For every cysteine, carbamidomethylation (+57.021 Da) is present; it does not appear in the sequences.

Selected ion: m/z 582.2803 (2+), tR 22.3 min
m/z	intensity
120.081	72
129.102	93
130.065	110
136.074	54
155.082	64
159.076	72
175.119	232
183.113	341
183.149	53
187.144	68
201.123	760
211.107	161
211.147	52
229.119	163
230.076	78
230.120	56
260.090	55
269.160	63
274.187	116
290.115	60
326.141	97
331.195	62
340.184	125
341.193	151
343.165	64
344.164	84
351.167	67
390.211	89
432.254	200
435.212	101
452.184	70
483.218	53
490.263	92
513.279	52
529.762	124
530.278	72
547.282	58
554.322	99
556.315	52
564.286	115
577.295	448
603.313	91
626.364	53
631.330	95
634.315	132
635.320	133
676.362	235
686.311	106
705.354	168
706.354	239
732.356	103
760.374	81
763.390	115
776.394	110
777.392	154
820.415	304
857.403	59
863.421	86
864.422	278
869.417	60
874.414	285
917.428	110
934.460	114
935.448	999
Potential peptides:
#1 EVDGSVSSEVR	0.99
Modified residues: none; Elemental formula: C46H78N14O21; Calculated mass: 1162.5466 Da; Matched intensity: 42%; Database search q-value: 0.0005; Protein's organism: Mus musculus; Measured neutral mass: 1162.546 Da
Identified fragments:
y1	175.12
y2	274.19
y4	490.26
y5	577.30
y6	676.36
y7	763.39
y8	820.42
y9	935.45
b2	229.12
y9-H2O	917.43
b2-H2O	211.11
a2	201.12
internal-DGS	260.09
b2 13C	230.12

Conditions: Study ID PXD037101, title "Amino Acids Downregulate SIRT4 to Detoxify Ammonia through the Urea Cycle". Biological source: Mus musculus. The study asks how amino acids regulate ammonia removal and shows that SIRT4 removes lysine carbamylation from ornithine transcarbamylase (OTC K307) to inactivate it. These two runs are carbamyl-lysine-enriched peptide analyses of mouse liver, used to screen for carbamylated proteins. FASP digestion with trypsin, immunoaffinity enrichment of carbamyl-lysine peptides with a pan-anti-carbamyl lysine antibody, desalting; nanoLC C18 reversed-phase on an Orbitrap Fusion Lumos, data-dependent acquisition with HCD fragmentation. Experimental condition: material: liver; extract: carbamyl-lysine peptide immunoenrichment. The digesting enzyme was trypsin. Recorded with HCD fragmentation (instrument: Orbitrap Fusion Lumos).